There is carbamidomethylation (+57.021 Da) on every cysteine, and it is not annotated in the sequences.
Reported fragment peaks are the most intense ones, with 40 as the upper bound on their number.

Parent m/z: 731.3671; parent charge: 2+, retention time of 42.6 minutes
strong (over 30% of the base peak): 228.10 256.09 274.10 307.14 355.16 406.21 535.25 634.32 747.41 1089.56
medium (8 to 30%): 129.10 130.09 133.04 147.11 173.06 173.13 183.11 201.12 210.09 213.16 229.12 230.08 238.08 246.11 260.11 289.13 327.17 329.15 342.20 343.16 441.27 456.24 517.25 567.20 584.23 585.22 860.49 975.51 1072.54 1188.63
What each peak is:
307.14  y2+
256.09  b3-H2O+
274.10  b3+
535.25  y4+
747.41  y6+
1089.56  y9+
634.32  y5+
406.21  y3+
355.16  b4-H2O+
343.16  int. NDI
860.49  y7+
975.51  y8+
246.11  a3+
342.20  int. DIL
329.15  int. VND
129.10  y1-H2O+
230.08  int. ND
517.25  y4-H2O+
147.11  y1+
456.24  int. NDIL
173.13  int. TV-CO
201.12  int. TV
289.13  y2-H2O+
173.06  b2+
229.12  int. DI
133.04  C(cam) immonium
130.09  y1-NH3+
213.16  int. LV
260.11  int. VC
1188.63  y10+
585.22  b6-NH3+
584.23  b6-H2O+
1072.54  y9-NH3+
183.11  int. TV-H2O
Call: DGTVNDILVEVCK
Match confidence: confident, 99%
Bond coverage: 11 of 12
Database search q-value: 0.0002
Observed mass: 1460.720 Da
Stretches of unproven order: D1-G2

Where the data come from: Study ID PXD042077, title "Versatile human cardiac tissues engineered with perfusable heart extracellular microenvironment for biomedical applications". The biological source of the sample is Sus scrofa domesticus. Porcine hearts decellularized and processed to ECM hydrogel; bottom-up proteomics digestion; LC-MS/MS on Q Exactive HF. Experimental condition: material: decellularized heart extracellular matrix hydrogel. Proteins were digested with trypsin. Fragment spectra were generated by HCD and measured on Q Exactive HF.